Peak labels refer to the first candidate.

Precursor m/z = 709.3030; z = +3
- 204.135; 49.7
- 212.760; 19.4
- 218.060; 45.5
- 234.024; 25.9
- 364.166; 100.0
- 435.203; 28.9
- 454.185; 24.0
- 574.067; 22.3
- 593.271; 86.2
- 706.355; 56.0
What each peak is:
* 364.166 = y3+
* 593.271 = y6+
* 706.355 = y7+
* 204.135 = y2+
* 218.060 = b2+
* 435.203 = y4+
* 454.185 = b4+
Ranked matches:
1. C[+57.0215]GVHHYHGDNNELGTAC[+57.0215]GK, probability 90%
PTMs: carbamidomethylation on C1 and carbamidomethylation on C17; Chemical formula: C86H128N30O30S2; Error: +0.8 ppm; Intensity explained: 85%; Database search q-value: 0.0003; Protein: 60S ribosomal protein L30, putative (BN1205_023410, B9PGL1); Protein's organism: Toxoplasma gondii; Neutral mass: 2124.887 Da; Order taken from the database: C1-G2, V3-H4, H5-E12, G14-T15, G18-K19

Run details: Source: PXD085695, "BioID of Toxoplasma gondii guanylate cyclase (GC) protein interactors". The sample material stems from Toxoplasma gondii RH. Conditions of this sample: strain: RH; material: tachyzoites (purified from human foreskin fibroblasts); treatment: biotin 160 µM; time: 18 h; medium: D10 medium on human foreskin fibroblasts; extract: streptavidin pull-down of biotinylated proteins, on-bead trypsin digest. Protein digestion was performed with trypsin. The mass spectrometer used for acquisition was Q Exactive.